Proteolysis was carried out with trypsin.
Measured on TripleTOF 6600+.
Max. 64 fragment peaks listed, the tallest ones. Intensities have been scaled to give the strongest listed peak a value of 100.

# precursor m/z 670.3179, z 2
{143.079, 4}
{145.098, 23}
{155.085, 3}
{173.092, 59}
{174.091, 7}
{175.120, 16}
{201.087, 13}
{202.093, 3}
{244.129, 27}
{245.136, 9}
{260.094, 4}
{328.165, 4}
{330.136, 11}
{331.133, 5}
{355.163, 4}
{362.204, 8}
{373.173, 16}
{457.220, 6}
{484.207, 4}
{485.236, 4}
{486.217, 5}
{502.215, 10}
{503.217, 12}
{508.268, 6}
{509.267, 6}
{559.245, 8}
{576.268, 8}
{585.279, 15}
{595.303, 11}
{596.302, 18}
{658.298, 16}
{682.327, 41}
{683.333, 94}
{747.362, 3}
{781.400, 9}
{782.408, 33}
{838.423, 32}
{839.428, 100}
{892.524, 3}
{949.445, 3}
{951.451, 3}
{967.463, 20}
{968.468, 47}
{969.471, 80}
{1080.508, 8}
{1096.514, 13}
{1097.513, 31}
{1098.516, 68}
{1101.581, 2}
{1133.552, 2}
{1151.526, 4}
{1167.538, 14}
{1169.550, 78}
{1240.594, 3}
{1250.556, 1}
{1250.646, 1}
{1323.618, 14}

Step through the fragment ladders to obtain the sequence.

Precursor record: m/z 670.3179 | charge 2+ | neutral mass 1338.621 Da.

y series, read from the C-terminus, beginning at water plus a proton (19.018):
y1 175.120: +156.102 = R
y3 508.268: +333.148 = a gap consistent with F + W
y4 595.303: +87.035 = S
y5 682.327: +87.024 = S
y6 781.400: +99.073 = V
y7 838.423: +57.023 = G
y8 967.463: +129.040 = E
y9 1096.514: +129.051 = E
y10 1167.538: +71.024 = A
Whole peptide (MH+) minus the last y ion: 172.09 = a gap consistent with A + T

b series from the N-terminal end, starting value H+ (1.007):
b2 173.092: +172.085 = a gap consistent with A + T
b3 244.129: +71.037 = A
b4 373.173: +129.044 = E
b5 502.215: +129.042 = E
b6 559.245: +57.030 = G
b7 658.298: +99.053 = V

The steps fix <gap 172.085>AEEGVSS<gap 333.148>R, where a mass stands for residues that they leave open.

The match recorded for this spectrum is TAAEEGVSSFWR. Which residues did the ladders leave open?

172.085: TA, 172.085 by calculation
333.148: FW, 333.148 by calculation
Whole peptide: calculated 1338.620 Da, measured 1338.621.

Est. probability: 0.99
Interpreted peaks: y1+ +R at 175.120, y3+ +FW at 508.268, y4+ +S at 595.303, y5+ +S at 682.327, y6+ +V at 781.400, y7+ +G at 838.423, y8+ +E at 967.463, y9+ +E at 1096.514, y10+ +A at 1167.538, b2+ +TA at 173.092, b3+ +A at 244.129, b4+ +E at 373.173, b5+ +E at 502.215, b6+ +G at 559.245, b7+ +V at 658.298, y8-H2O+ at 949.445, b4-H2O+ at 355.163, b5-H2O+ at 484.207, a2+ at 145.098